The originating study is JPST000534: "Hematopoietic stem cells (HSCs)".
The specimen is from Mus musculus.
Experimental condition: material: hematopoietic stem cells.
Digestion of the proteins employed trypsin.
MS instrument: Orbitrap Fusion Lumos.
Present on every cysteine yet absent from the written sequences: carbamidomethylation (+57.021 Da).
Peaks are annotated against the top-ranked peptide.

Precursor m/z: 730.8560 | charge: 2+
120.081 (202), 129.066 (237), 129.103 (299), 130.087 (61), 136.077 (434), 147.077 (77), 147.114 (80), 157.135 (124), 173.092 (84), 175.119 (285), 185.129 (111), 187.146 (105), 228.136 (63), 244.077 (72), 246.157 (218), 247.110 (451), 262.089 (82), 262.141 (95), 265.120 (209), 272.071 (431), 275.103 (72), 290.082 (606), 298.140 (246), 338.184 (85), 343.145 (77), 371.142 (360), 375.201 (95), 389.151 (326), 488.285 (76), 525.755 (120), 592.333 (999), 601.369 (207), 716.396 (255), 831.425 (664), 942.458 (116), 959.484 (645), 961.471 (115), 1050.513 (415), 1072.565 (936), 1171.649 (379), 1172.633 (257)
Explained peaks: {"y1 +R": 175.119, "y2 +A": 246.157, "y3 +E": 375.201, "y4 +L": 488.285, "y5 +L": 601.369, "y6 +D": 716.396, "y7 +D": 831.425, "y8 +Q": 959.484, "y9 +L": 1072.565, "y10 +V": 1171.649, "b2 +EC": 290.082, "b3 +V": 389.151, "y8-NH3": 942.458, "b2-H2O": 272.071, "b3-H2O": 371.142, "a2": 262.089}
First choice: ECVLQDDLLEAR [99%]
Modified residues: only the fixed ones
Formula: C60H101N17O23S
Bond coverage: 10 of 11
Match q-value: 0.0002
Observed mass: 1459.697 Da